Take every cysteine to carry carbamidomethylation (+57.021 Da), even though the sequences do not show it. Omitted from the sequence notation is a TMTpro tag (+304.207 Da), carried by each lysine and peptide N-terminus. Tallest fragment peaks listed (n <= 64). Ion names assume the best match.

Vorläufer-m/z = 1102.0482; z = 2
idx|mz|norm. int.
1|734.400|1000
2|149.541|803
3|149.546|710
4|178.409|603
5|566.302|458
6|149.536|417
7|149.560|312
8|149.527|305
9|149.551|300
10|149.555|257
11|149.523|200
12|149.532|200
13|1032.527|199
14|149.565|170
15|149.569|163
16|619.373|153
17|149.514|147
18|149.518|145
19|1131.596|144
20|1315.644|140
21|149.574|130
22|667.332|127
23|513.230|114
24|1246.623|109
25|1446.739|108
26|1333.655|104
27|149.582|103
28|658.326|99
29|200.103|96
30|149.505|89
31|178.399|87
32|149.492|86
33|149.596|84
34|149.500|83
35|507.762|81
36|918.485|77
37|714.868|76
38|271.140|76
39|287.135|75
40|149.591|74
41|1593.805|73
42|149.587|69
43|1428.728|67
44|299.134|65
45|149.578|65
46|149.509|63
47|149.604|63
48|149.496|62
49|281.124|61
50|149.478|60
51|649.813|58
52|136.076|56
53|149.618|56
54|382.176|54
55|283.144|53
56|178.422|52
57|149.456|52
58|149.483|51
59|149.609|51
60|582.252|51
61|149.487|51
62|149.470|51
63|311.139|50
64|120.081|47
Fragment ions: imm. F (120.08) | imm. Y (136.08) | internal AAQ (271.14) | internal PSN-H2O (281.12) | y3-H2O+ (287.14) | internal PSN (299.13) | internal FYA (382.18) | internal PSNVD (513.23) | b3+ (619.37) | b4+ (734.40) | b6+ (918.49) | b7+ (1032.53) | b8+ (1131.60) | b9+ (1246.62) | b10-H2O+ (1315.64) | b10+ (1333.66) | b11-H2O+ (1428.73) | b11+ (1446.74) | b12+ (1593.81)
Peptide: SNLDPSNVDSLFYAAQAS, 99%
Chemical formula: C90[13C]7H148N22[15N]2O34 | Precursor error: +2.4 ppm | Matched intensity: 27% | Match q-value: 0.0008 | Protein: Dolichyl-diphosphooligosaccharide--protein glycosyltransferase subunit 2 (RPN2, P04844) | Protein positions: 77-94 | Taxon: Homo sapiens | Cleavage: one end was not made by the enzyme | Order not fixed by the main ion series: S1-L3, P5-S6, Y13-S18

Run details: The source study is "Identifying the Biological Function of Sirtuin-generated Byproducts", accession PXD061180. The material is from Homo sapiens. Sample conditions: strain: HCT116; material: cell lysate; extract: soluble fraction after 48-58 °C heat gradient; multiplexed treatments: water control, O-acetyl-ADP-ribose, ADP-ribose, nicotinamide, NAD, AMP (1 mM each). Proteolysis was carried out with trypsin. Which instrument and fragmentation? Orbitrap Fusion Lumos and HCD.